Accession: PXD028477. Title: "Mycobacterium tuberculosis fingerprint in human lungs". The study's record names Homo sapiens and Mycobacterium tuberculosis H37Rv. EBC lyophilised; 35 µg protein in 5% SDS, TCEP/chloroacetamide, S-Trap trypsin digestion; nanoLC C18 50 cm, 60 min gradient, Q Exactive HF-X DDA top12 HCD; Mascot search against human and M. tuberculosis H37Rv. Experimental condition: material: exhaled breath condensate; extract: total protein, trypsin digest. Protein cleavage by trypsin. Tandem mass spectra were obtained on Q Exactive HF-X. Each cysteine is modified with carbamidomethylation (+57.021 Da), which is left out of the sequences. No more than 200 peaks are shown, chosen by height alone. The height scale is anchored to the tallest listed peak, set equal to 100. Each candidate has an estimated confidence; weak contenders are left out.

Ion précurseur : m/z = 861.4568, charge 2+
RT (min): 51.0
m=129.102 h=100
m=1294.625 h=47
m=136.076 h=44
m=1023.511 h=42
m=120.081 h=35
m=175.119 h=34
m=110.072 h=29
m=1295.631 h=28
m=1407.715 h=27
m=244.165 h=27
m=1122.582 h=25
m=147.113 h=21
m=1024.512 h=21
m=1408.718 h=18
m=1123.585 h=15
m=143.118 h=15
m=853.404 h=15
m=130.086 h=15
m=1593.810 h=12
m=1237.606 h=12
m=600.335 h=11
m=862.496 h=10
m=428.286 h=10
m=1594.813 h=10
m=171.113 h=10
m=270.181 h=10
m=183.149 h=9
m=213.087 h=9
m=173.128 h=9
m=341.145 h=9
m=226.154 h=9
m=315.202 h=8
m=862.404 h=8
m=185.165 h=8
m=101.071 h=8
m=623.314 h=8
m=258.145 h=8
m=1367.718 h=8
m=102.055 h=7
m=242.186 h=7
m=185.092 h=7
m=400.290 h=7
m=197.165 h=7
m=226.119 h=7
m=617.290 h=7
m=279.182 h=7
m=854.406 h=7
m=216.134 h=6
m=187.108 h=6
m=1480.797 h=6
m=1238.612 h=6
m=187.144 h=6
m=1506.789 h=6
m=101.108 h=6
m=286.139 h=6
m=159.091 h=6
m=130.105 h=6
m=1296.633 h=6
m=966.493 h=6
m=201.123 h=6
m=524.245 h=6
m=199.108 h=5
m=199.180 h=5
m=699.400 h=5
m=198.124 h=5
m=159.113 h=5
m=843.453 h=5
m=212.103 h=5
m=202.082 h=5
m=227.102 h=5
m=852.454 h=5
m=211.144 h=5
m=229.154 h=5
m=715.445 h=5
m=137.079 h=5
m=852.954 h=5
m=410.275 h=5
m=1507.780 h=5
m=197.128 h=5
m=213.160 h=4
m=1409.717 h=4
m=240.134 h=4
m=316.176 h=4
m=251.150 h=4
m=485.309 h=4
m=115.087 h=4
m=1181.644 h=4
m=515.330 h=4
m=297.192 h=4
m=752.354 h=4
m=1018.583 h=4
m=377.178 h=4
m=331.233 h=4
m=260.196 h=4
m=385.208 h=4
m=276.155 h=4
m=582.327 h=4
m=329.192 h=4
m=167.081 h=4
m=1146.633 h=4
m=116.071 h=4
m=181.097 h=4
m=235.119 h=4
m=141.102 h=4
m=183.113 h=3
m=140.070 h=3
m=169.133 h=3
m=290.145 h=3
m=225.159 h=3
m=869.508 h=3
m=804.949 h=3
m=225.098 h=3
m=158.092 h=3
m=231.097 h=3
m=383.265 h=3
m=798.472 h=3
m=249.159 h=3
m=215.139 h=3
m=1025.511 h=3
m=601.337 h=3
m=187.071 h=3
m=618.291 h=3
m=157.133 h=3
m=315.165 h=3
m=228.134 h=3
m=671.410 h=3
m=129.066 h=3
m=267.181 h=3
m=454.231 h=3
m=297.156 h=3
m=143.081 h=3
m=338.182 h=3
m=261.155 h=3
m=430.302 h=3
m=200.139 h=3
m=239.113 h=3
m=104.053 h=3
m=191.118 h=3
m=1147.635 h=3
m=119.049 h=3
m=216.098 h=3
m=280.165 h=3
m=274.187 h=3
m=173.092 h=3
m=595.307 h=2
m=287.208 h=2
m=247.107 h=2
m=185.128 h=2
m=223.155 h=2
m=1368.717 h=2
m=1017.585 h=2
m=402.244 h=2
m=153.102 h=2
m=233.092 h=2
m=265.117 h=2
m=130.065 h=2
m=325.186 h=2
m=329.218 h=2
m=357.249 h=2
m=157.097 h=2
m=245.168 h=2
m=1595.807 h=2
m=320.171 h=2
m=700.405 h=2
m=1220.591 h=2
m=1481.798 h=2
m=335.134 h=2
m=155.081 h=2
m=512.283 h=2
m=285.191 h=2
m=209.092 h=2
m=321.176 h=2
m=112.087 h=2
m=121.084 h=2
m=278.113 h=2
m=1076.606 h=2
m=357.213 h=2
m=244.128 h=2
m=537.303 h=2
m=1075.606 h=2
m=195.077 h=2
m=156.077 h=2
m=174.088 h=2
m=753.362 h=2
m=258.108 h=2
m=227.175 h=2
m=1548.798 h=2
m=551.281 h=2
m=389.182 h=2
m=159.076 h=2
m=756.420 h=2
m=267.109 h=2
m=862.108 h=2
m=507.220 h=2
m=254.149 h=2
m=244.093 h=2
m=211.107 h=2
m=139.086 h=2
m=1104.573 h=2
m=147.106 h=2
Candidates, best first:
- KSVLGDVGITEVFSDR, probability 99%
Monoisotopic mass: 1720.8996 Da
Intensity explained: 43%
Bonds covered: 15 of 15
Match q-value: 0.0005
Precursor neutral mass: 1720.899 Da
Residues whose order the peaks leave open: none
Peak identities: 1294.625 y12, 1023.511 y9, 120.081 immonium F, 175.119 y1, 1295.631 y12 isotope, 1407.715 y13, 1122.582 y10, 1024.512 y9 isotope, 1408.718 y13 isotope, 1123.585 y10 isotope, 853.404 y7, 1593.810 y15, 1237.606 y11, 600.335 b6, 428.286 b4, 1594.813 y15 isotope, 270.181 int(VLG), 315.202 b3, 623.314 y5, 102.055 immonium E, 400.290 a4, 854.406 y7 isotope, 216.134 b2, 1238.612 y11 isotope, 1506.789 y14, 101.108 a1, 286.139 int(LGD), 1296.633 y12 2nd isotope, 966.493 y8, 524.245 y4, 199.108 b2-17, 699.400 b7, 198.124 b2-18, 852.454 prec-18^2+, 852.954 prec-18^2+ isotope, 410.275 b4-18, 1507.780 y14 isotope, 1409.717 y13 2nd isotope, 485.309 b5, 1181.644 b12-17, 297.192 b3-18, 752.354 y6, 377.178 y3, 385.208 int(VLGD), 582.327 b6-18, 290.145 y2, 869.508 b9, 158.092 y1-17, 1025.511 y9 2nd isotope, 601.337 b6 isotope, 671.410 a7, 287.208 a3, 1595.807 y15 2nd isotope, 700.405 b7 isotope, 112.087 immonium R-17, 121.084 immonium F isotope, 357.213 int(SVLG), 753.362 y6 isotope, 756.420 b8, 507.220 y4-17, 1104.573 y10-18